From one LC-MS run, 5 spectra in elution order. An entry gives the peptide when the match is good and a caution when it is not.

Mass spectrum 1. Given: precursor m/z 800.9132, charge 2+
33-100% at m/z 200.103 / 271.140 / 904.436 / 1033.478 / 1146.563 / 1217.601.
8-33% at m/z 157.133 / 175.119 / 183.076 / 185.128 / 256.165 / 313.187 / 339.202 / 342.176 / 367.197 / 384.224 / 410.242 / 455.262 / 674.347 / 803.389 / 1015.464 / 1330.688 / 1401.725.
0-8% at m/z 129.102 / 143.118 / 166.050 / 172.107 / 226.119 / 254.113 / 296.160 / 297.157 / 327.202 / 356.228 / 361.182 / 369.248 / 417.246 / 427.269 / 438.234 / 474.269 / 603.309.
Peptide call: AQALAIETEAELE[Carbamidomethyl]R [0.70]; AQALAIETEAE[Carbamidomethyl]LER [0.05]
Ions assigned for the leading candidate:
AL-CO internal: 157.133
a2: 172.107
y1: 175.119
b2-NH3: 183.076
AL internal: 185.128
b2: 200.103
b3-NH3: 254.113
ALA internal: 256.165
b3: 271.140
QAL internal: 313.187
a4: 356.228
y2: 361.182
b4-NH3: 367.197
ALAI internal: 369.248
b4: 384.224
a5: 427.269
b5-NH3: 438.234
b5: 455.262
y3: 474.269
y4: 603.309
y5: 674.347
y6: 803.389
y7: 904.436
y8-H2O: 1015.464
y8: 1033.478
y9: 1146.563
y10: 1217.601
y11: 1330.688
y12: 1401.725

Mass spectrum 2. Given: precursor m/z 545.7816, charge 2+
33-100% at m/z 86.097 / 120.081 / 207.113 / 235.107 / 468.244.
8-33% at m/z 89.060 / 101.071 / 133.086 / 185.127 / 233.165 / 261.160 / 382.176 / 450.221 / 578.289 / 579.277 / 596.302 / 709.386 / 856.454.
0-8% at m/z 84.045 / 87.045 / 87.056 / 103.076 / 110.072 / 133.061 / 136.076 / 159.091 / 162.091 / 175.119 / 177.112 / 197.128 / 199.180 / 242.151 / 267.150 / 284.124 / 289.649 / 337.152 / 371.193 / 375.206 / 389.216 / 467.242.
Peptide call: SFFLQPGER[Label:13C(6)15N(4)] [0.99]
Formula: C44[13C]6H73N9[15N]4O14; Cleavages seen: 6 of 8; Organism: Mus musculus
Ions assigned:
immonium E-H2O: 84.045
immonium L/I: 86.097
immonium Q: 101.071
immonium F: 120.081
y1: 185.127
a2: 207.113
FL-CO internal: 233.165
b2: 235.107
LQ internal: 242.151
FL internal: 261.160
PGE internal: 284.124
y5-H2O++: 289.649
y3: 371.193
b3: 382.176
FLQ internal: 389.216
y4: 468.244
y5-H2O: 578.289
y5-NH3: 579.277
y5: 596.302
y6: 709.386
y7: 856.454

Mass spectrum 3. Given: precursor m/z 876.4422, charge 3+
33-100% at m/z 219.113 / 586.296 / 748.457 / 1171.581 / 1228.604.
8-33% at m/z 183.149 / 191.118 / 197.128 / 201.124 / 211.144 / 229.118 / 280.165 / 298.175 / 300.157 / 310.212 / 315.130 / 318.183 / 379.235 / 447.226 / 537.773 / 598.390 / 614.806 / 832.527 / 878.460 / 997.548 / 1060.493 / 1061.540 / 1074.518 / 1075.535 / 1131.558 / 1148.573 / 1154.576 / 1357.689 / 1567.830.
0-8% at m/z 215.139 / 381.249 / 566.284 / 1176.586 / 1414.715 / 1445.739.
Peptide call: FAVELE[Carbamidomethyl]GEQPISVPPSTNHTVYR [0.20]; FAVELEGE[Carbamidomethyl]QPISVPPSTNHTVYR [0.20]
Ions assigned for the leading candidate:
a2: 191.118
b2: 219.113
PIS-H2O internal: 280.165
PIS internal: 298.175
AVE internal: 300.157
GEQ internal: 315.130
b3: 318.183
b4: 447.226
y9++: 537.773
y10++: 586.296
b9: 1060.493
y9: 1074.518
y10-NH3: 1154.576
y10: 1171.581
b12: 1357.689
y14: 1567.830

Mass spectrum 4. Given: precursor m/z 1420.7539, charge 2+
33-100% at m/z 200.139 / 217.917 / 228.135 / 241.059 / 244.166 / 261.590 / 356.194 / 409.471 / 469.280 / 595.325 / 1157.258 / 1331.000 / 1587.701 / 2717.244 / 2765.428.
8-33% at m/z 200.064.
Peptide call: NIQLGSLIALMVEEGEDWKQVEIPK as its M+1 isotope [0.60]
Ions assigned:
a2: 200.139
b2: 228.135
y2: 244.166
b3: 356.194
b4: 469.280
b6-H2O: 595.325

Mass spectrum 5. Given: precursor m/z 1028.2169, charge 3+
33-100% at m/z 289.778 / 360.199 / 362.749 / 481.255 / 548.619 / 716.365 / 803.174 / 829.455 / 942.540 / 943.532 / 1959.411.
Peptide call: M[Oxidation]VILQDLLPALIR[Label:13C(6)15N(4)]ASDSSWK[Label:13C(6)15N(2)]GQLNEDK[Label:13C(6)15N(2)] [0.60]
Ions assigned:
b3: 360.199
b6: 716.365
b7: 829.455
b8: 942.540

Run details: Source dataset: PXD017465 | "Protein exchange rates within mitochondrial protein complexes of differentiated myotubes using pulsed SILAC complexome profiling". Species sampled: Mus musculus. Differentiated mouse C2C12 myotubes were pulse-labelled with heavy SILAC amino acids for 6 or 7 hours. Mitochondrial complexes were separated by blue native PAGE and the gel was cut into 48 slices, to measure protein exchange rates within mitochondrial complexes. Mitochondria isolated, digitonin-solubilised, blue native PAGE, 48 gel slices, in-gel trypsin digestion, LC-MS/MS on Q Exactive, MaxQuant iBAQ. Protease for the digest: trypsin. Note that the data were acquired on Q Exactive with HCD fragmentation.